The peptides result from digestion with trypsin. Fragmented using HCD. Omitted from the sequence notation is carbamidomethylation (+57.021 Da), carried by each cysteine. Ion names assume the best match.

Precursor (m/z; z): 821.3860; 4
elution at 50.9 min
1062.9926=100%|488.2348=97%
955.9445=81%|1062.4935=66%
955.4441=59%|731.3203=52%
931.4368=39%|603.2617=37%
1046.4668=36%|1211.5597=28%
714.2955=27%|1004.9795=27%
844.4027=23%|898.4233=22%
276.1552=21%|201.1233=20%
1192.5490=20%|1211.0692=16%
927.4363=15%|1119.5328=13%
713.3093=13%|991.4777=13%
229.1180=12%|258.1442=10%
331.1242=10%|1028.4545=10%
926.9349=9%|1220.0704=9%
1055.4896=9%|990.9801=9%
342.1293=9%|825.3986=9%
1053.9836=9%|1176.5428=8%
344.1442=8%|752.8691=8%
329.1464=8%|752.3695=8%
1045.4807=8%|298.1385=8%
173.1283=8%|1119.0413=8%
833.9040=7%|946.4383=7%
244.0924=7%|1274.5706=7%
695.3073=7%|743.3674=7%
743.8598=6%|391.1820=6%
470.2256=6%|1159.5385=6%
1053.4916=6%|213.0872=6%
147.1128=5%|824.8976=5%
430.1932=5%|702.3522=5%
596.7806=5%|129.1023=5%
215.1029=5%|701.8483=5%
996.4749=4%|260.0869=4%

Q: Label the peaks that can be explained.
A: 129.1023 = y(1)-H2O, 147.1128 = y(1), 173.1283 = internal SI-CO, 201.1233 = internal SI, 213.0872 = internal DP, 215.1029 = internal VD, 229.1180 = internal DL, 244.0924 = internal QD, 258.1442 = y(2)-H2O, 260.0869 = b(3), 276.1552 = y(2), 329.1464 = internal GGVD, 331.1242 = b(4), 342.1293 = internal PDE, 344.1442 = internal DLN(deam), 391.1820 = y(3), 430.1932 = b(5), 470.2256 = y(4)-H2O, 488.2348 = y(4), 596.7806 = b(12)++, 603.2617 = y(5), 695.3073 = b(8), 701.8483 = b(14)++, 702.3522 = b(14)++ M+1, 713.3093 = y(6)-H2O, 714.2955 = y(6)-NH3, 731.3203 = y(6), 743.3674 = b(15)-H2O++, 743.8598 = b(15)-NH3++, 752.3695 = b(15)++, 752.8691 = b(15)++ M+1, 824.8976 = b(16)-H2O++, 825.3986 = y(22)+++, 833.9040 = b(16)++, 844.4027 = y(7), 898.4233 = b(17)++, 926.9349 = b(18)++, 927.4363 = b(18)++ M+1, 931.4368 = y(8), 946.4383 = b(19)-H2O++, 955.4441 = b(19)++, 955.9445 = b(19)++ M+1, 996.4749 = b(20)-NH3++, 1004.9795 = b(20)++, 1028.4545 = y(9)-H2O, 1046.4668 = y(9), 1053.4916 = b(21)-H2O++, 1053.9836 = b(21)-NH3++, 1055.4896 = b(11), 1062.4935 = b(21)++, 1062.9926 = b(21)++ M+1, 1119.0413 = b(22)++, 1159.5385 = y(10), 1176.5428 = b(23)++, 1192.5490 = b(12), 1211.0692 = b(24)-H2O++, 1211.5597 = b(24)-NH3++, 1220.0704 = b(24)++, 1274.5706 = y(11)

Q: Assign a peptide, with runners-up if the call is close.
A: GSDAVGAHNVFHPLTYEGGVDLN(deam)SIQDPDEK
Match probability: 99%
Not ruled out: none in contention